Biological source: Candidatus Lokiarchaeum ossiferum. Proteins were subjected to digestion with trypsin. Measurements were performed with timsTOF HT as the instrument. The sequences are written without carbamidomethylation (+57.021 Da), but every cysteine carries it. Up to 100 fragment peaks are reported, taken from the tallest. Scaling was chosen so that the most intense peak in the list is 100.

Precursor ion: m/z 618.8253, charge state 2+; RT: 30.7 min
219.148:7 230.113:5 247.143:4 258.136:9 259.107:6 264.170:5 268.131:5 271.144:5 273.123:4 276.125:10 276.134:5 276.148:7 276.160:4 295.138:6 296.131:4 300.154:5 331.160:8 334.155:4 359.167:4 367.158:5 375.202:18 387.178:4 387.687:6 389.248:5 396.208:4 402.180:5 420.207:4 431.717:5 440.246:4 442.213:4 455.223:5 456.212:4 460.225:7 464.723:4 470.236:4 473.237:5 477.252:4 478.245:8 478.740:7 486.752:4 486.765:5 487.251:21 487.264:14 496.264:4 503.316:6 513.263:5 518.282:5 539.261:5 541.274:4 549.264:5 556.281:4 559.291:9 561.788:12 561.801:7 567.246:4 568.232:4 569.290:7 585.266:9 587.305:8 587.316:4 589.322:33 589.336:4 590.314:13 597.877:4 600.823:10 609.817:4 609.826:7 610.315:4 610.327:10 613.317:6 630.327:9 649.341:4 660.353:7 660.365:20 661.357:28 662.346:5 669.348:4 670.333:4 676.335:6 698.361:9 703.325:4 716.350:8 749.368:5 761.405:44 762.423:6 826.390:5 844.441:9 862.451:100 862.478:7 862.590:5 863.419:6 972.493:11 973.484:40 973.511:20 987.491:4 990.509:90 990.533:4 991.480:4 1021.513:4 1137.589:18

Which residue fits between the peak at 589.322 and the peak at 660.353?
Measured gap 71.031 versus residue mass 71.037: a match to alanine (A).

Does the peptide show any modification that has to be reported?
The answer is no.

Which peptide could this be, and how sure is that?
VFQTTAAEIEK (prob. 0.99)

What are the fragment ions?
* 219.15 = a2
* 230.11 = internal QT
* 247.14 = b2
* 276.13 = internal FQ
* 276.16 = y2
* 331.16 = internal QTT
* 375.20 = b3
* 486.75 = y9-H2O^2
* 487.25 = y9-NH3^2
* 518.28 = y4
* 559.29 = b5-H2O
* 569.29 = y10^2
* 589.32 = y5
* 609.83 = prec-H2O^2
* 610.32 = prec-NH3^2
* 610.33 = prec-H2O^2 iso1
* 630.33 = b6-H2O
* 660.35 = y6
* 761.41 = y7
* 844.44 = y8-H2O
* 862.45 = y8
* 972.49 = y9-H2O
* 973.48 = y9-NH3
* 990.51 = y9
* 1137.59 = y10

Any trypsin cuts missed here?
Zero.